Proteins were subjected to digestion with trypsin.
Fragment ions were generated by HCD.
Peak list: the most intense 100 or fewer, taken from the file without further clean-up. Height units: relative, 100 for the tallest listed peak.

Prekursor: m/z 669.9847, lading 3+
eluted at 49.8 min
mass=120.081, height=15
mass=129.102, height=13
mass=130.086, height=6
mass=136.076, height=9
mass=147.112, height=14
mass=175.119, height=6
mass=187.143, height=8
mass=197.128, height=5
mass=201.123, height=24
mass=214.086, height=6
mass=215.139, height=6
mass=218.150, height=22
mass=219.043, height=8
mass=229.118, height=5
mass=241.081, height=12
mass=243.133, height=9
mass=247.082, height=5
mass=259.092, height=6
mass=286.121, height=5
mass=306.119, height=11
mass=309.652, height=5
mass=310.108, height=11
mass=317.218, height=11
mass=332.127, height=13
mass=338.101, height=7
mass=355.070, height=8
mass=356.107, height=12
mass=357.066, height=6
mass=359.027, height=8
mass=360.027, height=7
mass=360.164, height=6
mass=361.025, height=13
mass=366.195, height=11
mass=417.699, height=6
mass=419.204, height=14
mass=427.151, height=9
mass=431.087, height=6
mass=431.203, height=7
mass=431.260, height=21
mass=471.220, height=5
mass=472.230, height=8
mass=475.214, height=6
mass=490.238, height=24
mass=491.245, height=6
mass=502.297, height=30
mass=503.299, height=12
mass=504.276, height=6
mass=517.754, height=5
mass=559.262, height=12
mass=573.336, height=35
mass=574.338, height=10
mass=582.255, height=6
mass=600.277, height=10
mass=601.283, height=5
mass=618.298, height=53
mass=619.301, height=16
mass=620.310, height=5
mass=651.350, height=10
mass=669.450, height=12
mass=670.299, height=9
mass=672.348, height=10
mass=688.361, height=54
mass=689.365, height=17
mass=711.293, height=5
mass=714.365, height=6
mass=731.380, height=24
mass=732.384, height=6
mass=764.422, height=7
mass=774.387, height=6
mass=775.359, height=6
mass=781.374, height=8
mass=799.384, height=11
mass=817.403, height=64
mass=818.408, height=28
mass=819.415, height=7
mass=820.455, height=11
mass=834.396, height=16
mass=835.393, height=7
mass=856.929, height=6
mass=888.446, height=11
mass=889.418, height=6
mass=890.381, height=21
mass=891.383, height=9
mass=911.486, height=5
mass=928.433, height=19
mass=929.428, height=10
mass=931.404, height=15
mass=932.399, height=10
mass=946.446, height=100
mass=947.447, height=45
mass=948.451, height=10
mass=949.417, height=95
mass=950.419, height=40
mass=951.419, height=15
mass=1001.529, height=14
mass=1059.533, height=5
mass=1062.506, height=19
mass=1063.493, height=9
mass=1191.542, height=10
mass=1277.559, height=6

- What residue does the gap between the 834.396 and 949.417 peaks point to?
  The residue mass of aspartate (D) is 115.027, which matches the gap of 115.021.

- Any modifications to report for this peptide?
  Yes, cyclisation to pyroglutamate on the N-terminus and carbamidomethylation on C7.

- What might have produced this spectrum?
    [Gln->pyro-Glu]-QHLAQLC[Carbamidomethyl]DIEEDAANVAK | 0.95

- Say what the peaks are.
  129.102 -> y(1)-H2O+; 130.086 -> y(1)-NH3+; 147.112 -> y(1)+; 201.123 -> y(2)-NH3+; 215.139 -> internal-IE-CO; 218.150 -> y(2)+; 229.118 -> internal-DI; 241.081 -> internal-EE-H2O; 243.133 -> internal-IE; 259.092 -> internal-EE; 317.218 -> y(3)+; 417.699 -> b(7)++; 431.260 -> y(4)+; 475.214 -> b(8)++; 502.297 -> y(5)+; 503.299 -> y(5)+ 13C; 573.336 -> y(6)+; 574.338 -> y(6)+ 13C; 688.361 -> y(7)+; 689.365 -> y(7)+ 13C; 817.403 -> y(8)+; 818.408 -> y(8)+ 13C; 819.415 -> y(8)+ 13C2; 834.396 -> b(7)+; 835.393 -> b(7)+ 13C; 928.433 -> y(9)-H2O+; 931.404 -> b(8)-H2O+; 932.399 -> b(8)-H2O+ 13C; 946.446 -> y(9)+; 947.447 -> y(9)+ 13C; 948.451 -> y(9)+ 13C2; 949.417 -> b(8)+; 950.419 -> b(8)+ 13C; 951.419 -> b(8)+ 13C2; 1059.533 -> y(10)+; 1062.506 -> b(9)+; 1191.542 -> b(10)+

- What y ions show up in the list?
  y1, y2, y3, y4, y5, y6, y7, y8, y9 and y10.